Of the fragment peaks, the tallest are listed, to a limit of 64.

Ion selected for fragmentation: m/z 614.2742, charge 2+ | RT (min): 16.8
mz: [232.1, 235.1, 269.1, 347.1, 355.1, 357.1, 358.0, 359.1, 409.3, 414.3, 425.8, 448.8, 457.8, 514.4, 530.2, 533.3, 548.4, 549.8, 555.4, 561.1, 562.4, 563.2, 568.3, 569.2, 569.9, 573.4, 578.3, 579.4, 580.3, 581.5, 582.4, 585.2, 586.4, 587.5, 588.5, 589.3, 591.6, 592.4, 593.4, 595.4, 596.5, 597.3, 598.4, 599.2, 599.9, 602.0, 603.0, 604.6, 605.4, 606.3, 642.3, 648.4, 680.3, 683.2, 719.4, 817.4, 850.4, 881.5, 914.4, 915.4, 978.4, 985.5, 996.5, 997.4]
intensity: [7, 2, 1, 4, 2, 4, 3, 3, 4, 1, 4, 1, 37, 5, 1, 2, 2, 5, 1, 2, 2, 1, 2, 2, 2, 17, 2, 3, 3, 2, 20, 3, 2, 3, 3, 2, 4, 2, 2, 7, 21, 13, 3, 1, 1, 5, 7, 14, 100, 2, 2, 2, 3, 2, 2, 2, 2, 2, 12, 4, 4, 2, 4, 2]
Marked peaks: 605.4 -> p-H2O++; 457.8 -> y8++; 914.4 -> y8; 232.1 -> y2; 514.4 -> y9++; 549.8 -> y10++; 347.1 -> y3; 915.4 -> y8 isotope; 996.5 -> b9; 978.4 -> b9-H2O; 409.3 -> y7++; 680.3 -> y6; 533.3 -> y5; 997.4 -> b9 isotope
Interpretation: EALPHM[+15.9949]ADDGR - 99%
Mods: oxidation on M6
Matched intensity: 49%
Bonds covered: 8 of 10

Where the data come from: organism=Haloferax volcanii. Recorded for this sample: strain: H66; genotype: wild type; material: cells; extract: cytosolic fraction; medium: Hv-Ca medium with uracil; time: exponential phase (OD650 0.6-0.74). Cleavage enzyme: trypsin. Fragmentation by CID; spectra measured on LTQ Orbitrap Velos. Fragment masses are of low resolution, good to about 0.5 m/z.